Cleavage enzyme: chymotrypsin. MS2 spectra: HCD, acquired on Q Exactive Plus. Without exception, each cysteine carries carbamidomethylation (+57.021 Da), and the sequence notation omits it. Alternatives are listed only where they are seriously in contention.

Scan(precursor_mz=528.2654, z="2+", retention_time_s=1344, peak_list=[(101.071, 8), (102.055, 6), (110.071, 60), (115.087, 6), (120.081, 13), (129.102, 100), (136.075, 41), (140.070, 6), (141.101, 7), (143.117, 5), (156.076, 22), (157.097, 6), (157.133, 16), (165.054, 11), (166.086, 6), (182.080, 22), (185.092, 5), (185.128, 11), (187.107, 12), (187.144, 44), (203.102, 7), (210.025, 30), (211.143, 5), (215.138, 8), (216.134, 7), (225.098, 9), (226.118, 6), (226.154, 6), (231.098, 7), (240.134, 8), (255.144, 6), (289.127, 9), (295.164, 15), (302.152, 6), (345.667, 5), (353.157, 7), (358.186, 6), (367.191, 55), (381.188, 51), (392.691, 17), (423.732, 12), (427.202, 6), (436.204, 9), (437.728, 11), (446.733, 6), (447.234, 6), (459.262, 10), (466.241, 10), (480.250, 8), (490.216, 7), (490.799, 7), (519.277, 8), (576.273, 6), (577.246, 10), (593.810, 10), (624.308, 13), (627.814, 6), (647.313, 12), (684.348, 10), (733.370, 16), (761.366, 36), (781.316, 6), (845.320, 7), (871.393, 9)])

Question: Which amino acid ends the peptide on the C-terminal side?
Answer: Y, that is, tyrosine.

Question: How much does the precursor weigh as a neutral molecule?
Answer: 1054.516 Da = 2 × (m/z − 1.00728).

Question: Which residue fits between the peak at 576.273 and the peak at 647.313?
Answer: With a residue mass of 71.037, alanine (A) matches the gap of 71.040.

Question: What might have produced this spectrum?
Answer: LASHASGHLY [firm, 99%]

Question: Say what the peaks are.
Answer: imm(H) = 110.071; b8 2+ = 381.188; imm(Y) = 136.075; b8 = 761.366; y1 = 182.080; y7 2+ = 392.691; a8 = 733.370; a2 = 157.133; y2 = 295.164; b7 = 624.308; y6 = 647.313; b2 = 185.128; b9 2+ = 437.728; y8 2+ = 436.204; b5 = 480.250; int(HASG) = 353.157; y5 = 576.273; y8-H2O 2+ = 427.202

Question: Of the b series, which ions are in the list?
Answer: b2, b5, b7, b8 and b9.

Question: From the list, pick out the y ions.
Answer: y1, y2, y5, y6, y7 and y8.

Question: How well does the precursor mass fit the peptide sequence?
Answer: By calculation the m/z is 528.2671, which means an error of -3.2 ppm.

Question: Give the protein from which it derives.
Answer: Dystrophia myotonica WD repeat-containing protein (DMWD, Q09019), residues 230 to 239.